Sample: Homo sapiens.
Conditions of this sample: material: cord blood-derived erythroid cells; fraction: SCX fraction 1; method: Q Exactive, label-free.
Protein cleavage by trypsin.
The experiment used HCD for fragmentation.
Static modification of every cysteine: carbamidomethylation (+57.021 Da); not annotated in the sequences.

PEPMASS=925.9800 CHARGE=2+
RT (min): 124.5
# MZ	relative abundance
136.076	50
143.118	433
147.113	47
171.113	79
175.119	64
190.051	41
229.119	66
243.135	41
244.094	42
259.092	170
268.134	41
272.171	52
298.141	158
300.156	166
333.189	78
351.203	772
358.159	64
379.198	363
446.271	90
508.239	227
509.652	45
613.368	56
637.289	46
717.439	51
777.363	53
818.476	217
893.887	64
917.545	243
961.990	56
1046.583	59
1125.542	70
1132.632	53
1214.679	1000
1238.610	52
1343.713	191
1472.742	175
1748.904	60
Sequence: (-17.03)-QPAVEEPAEVTATVLASR
Assignment confidence: confident, 99%
Molecular formula: C80H131N21O29
Precursor error: +1.8 ppm
Bonds covered: 10 of 17
Measured neutral mass: 1849.945 Da
Residues the ladder does not order: Q1-V4, P7-A8, A12-V14, A16-S17
Ion assignments:
- int AV-CO, 143.118
- int AV, 171.113
- y_1, 175.119
- int VE, 229.119
- int EE, 259.092
- int EPA, 298.141
- int AVE, 300.156
- y_3, 333.189
- a_4, 351.203
- int VEE, 358.159
- b_4, 379.198
- y_4, 446.271
- b_5, 508.239
- b_6, 637.289
- y_7, 717.439
- y_8, 818.476
- y_9, 917.545
- y_10, 1046.583
- y_12, 1214.679
- y_13, 1343.713
- y_14, 1472.742